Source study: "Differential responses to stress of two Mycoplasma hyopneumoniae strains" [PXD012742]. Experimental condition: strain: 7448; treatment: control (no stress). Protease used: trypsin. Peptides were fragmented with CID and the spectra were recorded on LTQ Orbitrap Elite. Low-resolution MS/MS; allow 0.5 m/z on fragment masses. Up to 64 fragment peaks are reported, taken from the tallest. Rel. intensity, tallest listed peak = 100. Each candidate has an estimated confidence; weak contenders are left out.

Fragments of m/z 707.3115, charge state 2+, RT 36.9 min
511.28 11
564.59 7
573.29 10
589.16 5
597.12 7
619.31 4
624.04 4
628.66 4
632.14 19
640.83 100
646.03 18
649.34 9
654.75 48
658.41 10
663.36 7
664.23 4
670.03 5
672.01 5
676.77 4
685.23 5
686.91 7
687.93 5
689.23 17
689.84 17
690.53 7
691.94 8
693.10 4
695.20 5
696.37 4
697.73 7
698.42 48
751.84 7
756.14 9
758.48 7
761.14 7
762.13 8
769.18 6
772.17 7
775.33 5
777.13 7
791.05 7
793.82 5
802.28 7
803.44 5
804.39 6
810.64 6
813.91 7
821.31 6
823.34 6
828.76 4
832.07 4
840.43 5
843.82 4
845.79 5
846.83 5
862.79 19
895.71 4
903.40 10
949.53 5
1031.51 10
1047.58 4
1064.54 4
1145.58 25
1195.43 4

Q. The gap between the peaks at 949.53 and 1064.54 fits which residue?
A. The interval measures 115.01 and matches aspartate (D), residue mass 115.03.

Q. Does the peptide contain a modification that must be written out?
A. Nope.

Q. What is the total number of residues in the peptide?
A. The peptide is 11 residues long.

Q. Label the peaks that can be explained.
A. 511.28 (y4), 658.41 (y5 +F), 949.53 (y7 +QY), 1064.54 (y8 +D), 903.40 (b7), 1031.51 (b8 +K), 1145.58 (b9 +N), 573.29 (b9^2), 654.75 (b10^2 +Y), 804.39 (y6-17), 698.42 (precursor-18^2)

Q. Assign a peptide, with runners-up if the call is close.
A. AFMDQYFKNYS
Estimated probability: 0.99
Not ruled out: -

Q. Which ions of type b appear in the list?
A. b7, b8, b9 and b10.

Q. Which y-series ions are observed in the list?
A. y4, y5, y7 and y8.